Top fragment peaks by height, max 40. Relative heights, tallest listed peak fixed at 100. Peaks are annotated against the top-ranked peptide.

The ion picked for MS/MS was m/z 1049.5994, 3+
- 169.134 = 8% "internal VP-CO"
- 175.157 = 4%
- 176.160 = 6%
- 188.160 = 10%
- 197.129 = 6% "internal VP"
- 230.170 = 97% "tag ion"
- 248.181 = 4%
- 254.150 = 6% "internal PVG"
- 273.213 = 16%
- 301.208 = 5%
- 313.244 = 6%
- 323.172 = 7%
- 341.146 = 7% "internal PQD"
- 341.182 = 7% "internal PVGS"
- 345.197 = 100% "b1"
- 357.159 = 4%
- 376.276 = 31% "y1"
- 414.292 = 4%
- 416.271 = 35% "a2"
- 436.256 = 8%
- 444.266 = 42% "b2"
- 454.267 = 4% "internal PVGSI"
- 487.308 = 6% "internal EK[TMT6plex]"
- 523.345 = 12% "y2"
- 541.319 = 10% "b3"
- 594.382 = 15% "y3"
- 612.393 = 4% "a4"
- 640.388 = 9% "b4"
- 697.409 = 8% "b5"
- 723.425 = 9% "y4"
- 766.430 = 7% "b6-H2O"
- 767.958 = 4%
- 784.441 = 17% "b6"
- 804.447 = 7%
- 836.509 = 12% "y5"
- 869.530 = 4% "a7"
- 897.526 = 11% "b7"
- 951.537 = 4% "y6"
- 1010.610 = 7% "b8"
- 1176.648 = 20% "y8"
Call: [TMT6plex]-DVPVGSIIC[Carbamidomethyl]ITVEK[TMT6plex]PQDIEAFK[TMT6plex] with an M+1 precursor
Est. probability: 90%
Elemental formula: C134[13C]12H240N29[15N]3O41S | Monoisotopic mass: 3144.7713 Da | Bond coverage: 15 of 21 | Protein match: Dihydrolipoyllysine-residue acetyltransferase component of pyruvate dehydrogenase complex, mitochondrial (Dlat, Q8BMF4) | Neutral mass: 3145.776 Da (M+1 peak) | Residues the ladder does not order: C9-K14, P15-Q16

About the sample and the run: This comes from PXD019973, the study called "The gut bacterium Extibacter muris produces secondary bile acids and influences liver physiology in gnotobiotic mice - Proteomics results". The sample was obtained from Mus musculus. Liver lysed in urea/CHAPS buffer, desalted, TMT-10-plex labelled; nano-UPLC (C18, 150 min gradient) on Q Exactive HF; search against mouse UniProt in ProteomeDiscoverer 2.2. The sample: material: liver. Digested with trypsin. Instrument of acquisition: Q Exactive HF.